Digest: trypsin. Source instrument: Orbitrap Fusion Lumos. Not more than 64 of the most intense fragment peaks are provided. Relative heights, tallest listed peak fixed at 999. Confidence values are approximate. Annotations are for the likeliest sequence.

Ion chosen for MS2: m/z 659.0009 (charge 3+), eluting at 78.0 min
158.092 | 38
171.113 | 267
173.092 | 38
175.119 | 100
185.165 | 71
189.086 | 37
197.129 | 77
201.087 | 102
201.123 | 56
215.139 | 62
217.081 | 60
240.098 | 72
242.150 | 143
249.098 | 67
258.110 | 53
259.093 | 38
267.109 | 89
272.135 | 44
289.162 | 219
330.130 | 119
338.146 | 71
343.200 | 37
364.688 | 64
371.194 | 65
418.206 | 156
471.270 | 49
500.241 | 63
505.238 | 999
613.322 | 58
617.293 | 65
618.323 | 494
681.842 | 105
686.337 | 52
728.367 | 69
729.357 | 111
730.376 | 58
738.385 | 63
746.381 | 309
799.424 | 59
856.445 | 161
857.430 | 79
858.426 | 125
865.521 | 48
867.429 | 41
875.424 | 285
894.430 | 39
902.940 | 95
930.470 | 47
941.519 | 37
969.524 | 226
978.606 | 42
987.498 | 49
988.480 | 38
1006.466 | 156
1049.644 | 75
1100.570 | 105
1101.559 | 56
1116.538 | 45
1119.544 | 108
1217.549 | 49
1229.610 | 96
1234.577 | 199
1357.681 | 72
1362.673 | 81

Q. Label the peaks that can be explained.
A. [(175.119, "y(1) +R"), (289.162, "y(3) +GG"), (418.206, "y(4) +E"), (505.238, "y(5) +S"), (618.323, "y(6) +I"), (746.381, "y(7) +Q"), (875.424, "y(8) +E"), (1006.466, "y(9) +M"), (1119.544, "y(10) +L"), (1234.577, "y(11) +D"), (1362.673, "y(12) +K"), (681.842, "y(12)(2+)"), (738.385, "y(13)(2+) +I"), (867.429, "y(15)(2+) +EE"), (902.940, "y(16)(2+) +A"), (171.113, "b(2) +GL"), (242.150, "b(3) +A"), (371.194, "b(4) +E"), (500.241, "b(5) +E"), (613.322, "b(6) +I"), (856.445, "b(8) +KD"), (969.524, "b(9) +L"), (1100.570, "b(10) +M"), (1229.610, "b(11) +E"), (1357.681, "b(12) +Q"), (158.092, "y(1)-17"), (272.135, "y(3)-17"), (728.367, "y(7)-18"), (729.357, "y(7)-17"), (364.688, "y(7)-18(2+)"), (1217.549, "y(11)-17"), (858.426, "y(15)-18(2+)"), (894.430, "y(16)-17(2+)"), (343.200, "a(4)"), (173.092, "int AE-28"), (189.086, "int SE-28"), (201.087, "int AE"), (201.123, "int IS"), (217.081, "int SE"), (240.098, "int EQ-18"), (258.110, "int EQ"), (259.093, "int EE"), (330.130, "int AEE")]

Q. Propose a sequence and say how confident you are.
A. GLAEEIKDLMEQISEGGR
How sure: confident, 99%
Competing matches: none in contention

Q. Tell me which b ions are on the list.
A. b2, b3, b4, b5, b6, b8, b9, b10, b11 and b12.

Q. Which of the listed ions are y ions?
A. y1, y3, y4, y5, y6, y7, y8, y9, y10, y11, y12, y13, y15 and y16.

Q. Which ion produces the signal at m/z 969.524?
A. Ion b(9) is the peak at m/z 969.524: the first 9 residues (GLAEEIKDL), charge 1+.